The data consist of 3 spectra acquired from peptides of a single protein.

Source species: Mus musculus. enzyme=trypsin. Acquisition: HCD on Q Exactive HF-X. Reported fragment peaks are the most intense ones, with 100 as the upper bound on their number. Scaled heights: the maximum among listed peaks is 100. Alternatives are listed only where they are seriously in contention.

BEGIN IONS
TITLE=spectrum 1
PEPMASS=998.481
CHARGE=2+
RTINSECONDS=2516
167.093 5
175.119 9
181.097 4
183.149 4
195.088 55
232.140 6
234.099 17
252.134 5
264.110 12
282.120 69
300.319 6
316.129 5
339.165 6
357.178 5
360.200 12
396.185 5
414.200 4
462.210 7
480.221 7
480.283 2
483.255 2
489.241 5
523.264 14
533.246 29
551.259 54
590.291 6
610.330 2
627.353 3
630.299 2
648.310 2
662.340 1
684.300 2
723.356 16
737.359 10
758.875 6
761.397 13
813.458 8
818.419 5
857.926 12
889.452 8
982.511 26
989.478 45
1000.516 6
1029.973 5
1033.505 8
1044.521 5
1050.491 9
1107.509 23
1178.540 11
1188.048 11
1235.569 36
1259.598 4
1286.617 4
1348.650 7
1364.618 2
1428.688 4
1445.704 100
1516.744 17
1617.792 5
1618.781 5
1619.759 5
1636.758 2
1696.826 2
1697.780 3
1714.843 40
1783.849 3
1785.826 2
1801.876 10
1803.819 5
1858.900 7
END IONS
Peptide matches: {"HGSPTAPIGAGSPEFTEQGR": 0.99}
Assigned peaks: {"1445.70": "y14", "282.12": "b3", "195.09": "b2", "551.26": "b6", "989.48": "precursor-H2O²⁺", "1714.84": "y17", "1235.57": "y12", "533.25": "b6-H2O", "1107.51": "y10", "1516.74": "y15", "723.36": "y14²⁺", "523.26": "a6", "761.40": "b8", "360.20": "y3", "264.11": "b3-H2O", "857.93": "y17²⁺", "1178.54": "y11", "1801.88": "y18", "737.36": "y6", "1050.49": "y9", "175.12": "y1", "889.45": "b10", "1033.51": "b12", "462.21": "b5-H2O", "480.22": "b5", "1348.65": "y13", "1858.90": "y19", "758.88": "y15²⁺", "590.29": "y5", "232.14": "y2", "818.42": "b9", "489.24": "y4", "1803.82": "b19-H2O", "167.09": "a2", "1617.79": "y16", "357.18": "SPTA internal", "1428.69": "y14-NH3", "1259.60": "b14", "1783.85": "y18-H2O", "1636.76": "b17", "483.26": "PIGAGS internal", "480.28": "PTAPI internal", "630.30": "b14²⁺", "648.31": "b7", "1696.83": "y17-H2O"}

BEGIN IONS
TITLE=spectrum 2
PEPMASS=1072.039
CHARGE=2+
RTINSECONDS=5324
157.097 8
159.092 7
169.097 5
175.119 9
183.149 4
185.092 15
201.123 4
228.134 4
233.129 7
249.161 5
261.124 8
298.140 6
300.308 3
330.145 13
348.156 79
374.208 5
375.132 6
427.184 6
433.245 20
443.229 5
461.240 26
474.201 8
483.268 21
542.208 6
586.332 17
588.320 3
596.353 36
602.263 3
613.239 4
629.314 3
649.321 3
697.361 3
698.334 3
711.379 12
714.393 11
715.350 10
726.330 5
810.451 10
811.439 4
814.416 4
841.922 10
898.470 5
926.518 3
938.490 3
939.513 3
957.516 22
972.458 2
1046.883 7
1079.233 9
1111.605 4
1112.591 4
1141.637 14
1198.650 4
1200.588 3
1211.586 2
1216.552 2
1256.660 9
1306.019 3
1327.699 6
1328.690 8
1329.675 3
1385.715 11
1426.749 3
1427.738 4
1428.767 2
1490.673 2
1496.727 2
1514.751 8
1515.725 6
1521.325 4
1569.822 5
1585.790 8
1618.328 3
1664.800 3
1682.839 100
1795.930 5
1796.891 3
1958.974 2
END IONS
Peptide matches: {"SPYLPAEEDALFVDLPGGPR": 0.99}
Assigned peaks: {"1682.84": "y16", "348.16": "b3", "596.35": "y6", "461.24": "b4", "957.52": "y9", "483.27": "y5", "433.25": "a4", "185.09": "b2", "1141.64": "y11", "330.15": "b3-H2O", "711.38": "y7", "1385.72": "y13", "841.92": "y16²⁺", "810.45": "y8", "1256.66": "y12", "175.12": "y1", "157.10": "a2", "1585.79": "y15", "261.12": "PY internal", "1514.75": "y14", "233.13": "PY-CO internal", "542.21": "PAEED internal", "298.14": "PAE internal", "427.18": "PAEE internal", "443.23": "b4-H2O", "1795.93": "y17", "374.21": "PYL internal", "169.10": "PA internal", "898.47": "y17²⁺", "1796.89": "b17-H2O", "939.51": "y9-H2O", "1496.73": "y14-H2O", "1958.97": "y18"}

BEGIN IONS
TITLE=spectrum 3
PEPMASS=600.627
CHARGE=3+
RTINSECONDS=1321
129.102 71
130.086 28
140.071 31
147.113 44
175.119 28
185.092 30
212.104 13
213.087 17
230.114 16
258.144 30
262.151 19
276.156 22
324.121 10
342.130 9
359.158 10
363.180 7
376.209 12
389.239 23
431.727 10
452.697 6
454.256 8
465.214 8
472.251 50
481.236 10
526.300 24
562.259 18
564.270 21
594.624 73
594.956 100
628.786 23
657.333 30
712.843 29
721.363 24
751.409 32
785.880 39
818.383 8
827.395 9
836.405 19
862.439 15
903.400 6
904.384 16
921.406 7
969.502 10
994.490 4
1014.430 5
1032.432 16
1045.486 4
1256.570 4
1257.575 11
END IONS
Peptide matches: {"QTEQYRDQPQHLEK": 0.99}
Assigned peaks: {"594.96": "precursor-NH3³⁺", "594.62": "precursor-H2O³⁺", "129.10": "y1-H2O", "147.11": "y1", "785.88": "y12²⁺", "751.41": "y6", "258.14": "y2-H2O", "657.33": "y10²⁺", "712.84": "y11-NH3²⁺", "130.09": "y1-NH3", "721.36": "y11²⁺", "526.30": "y4", "628.79": "b10-H2O²⁺", "389.24": "y3", "276.16": "y2", "836.41": "y13²⁺", "213.09": "b2-NH3", "904.38": "b7-NH3", "230.11": "b2", "1032.43": "b8-NH3", "862.44": "y7-NH3", "212.10": "b2-H2O", "376.21": "y6²⁺", "431.73": "y7-NH3²⁺", "359.16": "b3", "342.13": "b3-NH3", "827.40": "b13²⁺", "818.38": "b13-H2O²⁺", "921.41": "b7", "363.18": "PQH internal", "452.70": "b7-NH3²⁺", "903.40": "b7-H2O", "994.49": "y8", "1256.57": "b10-H2O"}

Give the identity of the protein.
Pleckstrin homology domain-containing family A member 7 (Plekha7, Q3UIL6).

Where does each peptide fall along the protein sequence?
SPYLPAEEDALFVDLPGGPR (362-381), HGSPTAPIGAGSPEFTEQGR (531-550), QTEQYRDQPQHLEK (729-742).

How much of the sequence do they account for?
Coverage 5% (54/1118 residues).